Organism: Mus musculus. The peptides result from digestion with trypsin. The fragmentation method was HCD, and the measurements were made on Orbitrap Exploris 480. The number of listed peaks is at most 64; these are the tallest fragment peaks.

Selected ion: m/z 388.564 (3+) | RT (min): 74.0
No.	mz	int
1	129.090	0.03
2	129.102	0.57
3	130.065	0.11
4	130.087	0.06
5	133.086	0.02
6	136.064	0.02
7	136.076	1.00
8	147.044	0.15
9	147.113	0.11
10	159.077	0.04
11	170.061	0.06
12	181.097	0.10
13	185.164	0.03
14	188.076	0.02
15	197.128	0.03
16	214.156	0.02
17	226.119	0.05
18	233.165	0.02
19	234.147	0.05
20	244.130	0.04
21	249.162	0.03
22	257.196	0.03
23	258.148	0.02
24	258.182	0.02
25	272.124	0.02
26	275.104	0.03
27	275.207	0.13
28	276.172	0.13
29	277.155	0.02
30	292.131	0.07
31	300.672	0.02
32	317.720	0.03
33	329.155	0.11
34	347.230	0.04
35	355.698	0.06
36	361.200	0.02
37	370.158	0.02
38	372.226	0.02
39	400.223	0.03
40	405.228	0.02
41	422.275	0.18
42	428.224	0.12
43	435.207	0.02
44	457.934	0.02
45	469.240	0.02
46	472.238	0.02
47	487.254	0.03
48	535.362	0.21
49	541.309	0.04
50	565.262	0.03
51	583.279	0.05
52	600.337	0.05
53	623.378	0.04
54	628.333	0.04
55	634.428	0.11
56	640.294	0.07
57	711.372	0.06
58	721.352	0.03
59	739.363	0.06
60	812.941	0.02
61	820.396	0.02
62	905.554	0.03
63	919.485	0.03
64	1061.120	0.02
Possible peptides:
* RGDVIYILSK | 99%
Molecular formula: C53H90N14O15 | Calculated mass: 1162.6710 Da | Matched intensity: 47% | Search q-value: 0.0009 | Source protein: Src kinase-associated phosphoprotein 2 (Skap2, Q3UND0) | Position in protein: 319-328 | Residues whose order the peaks leave open: R1-D3, Y6-I7
Ion assignments:
- 147.11: y1
- 234.15: y2
- 347.23: y3
- 623.38: y5
- 329.16: b3
- 428.22: b4
- 541.31: b5
- 129.10: y1-H2O
- 130.09: y1-NH3
- 400.22: b7-H2O++
- 272.12: internal GDV
- 136.08: Y immonium